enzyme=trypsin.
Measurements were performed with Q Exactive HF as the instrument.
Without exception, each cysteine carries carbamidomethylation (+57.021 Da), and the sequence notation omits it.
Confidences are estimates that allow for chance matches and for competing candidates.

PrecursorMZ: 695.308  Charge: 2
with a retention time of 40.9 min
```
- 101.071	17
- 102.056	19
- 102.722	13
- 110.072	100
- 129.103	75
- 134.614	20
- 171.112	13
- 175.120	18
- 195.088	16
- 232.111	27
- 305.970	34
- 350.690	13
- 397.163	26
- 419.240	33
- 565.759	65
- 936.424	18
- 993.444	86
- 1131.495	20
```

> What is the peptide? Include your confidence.
CVHGICEDLMR
Match confidence: 99%

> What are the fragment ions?
imm E = 102.056 | imm H = 110.072 | int GI = 171.112 | y1 = 175.120 | int HG = 195.088 | a2 = 232.111 | b3 = 397.163 | y3 = 419.240 | y9 2+ = 565.759 | y7 = 936.424 | y8 = 993.444

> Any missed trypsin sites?
No site was missed.